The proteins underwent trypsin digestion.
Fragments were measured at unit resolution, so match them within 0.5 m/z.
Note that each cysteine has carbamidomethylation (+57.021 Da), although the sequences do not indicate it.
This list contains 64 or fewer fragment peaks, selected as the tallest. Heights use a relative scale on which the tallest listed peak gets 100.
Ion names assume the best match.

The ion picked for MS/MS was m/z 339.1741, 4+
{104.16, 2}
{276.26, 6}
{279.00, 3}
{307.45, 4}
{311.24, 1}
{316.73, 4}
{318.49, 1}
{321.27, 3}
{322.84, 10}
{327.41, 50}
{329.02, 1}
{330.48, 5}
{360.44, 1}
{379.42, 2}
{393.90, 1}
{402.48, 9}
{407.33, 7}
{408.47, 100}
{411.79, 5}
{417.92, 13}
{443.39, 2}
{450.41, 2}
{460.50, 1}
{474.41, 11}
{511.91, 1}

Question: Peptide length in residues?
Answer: A total of 11 residues.

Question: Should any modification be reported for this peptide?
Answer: No, none to report.

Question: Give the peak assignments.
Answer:
mz,ion
276.26,y2 +TR
407.33,y3 +M
408.47,y10^3
417.92,b7^2
474.41,b8^2 +L
402.48,y10-H2O^3

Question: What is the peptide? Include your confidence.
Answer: MSLHLHDLMTR (almost certain)

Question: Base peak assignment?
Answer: The peak at m/z 408.47 is y10^3: the last 10 residues (SLHLHDLMTR), charge 3+.

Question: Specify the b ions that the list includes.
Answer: b7 and b8.

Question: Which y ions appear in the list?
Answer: y2, y3 and y10.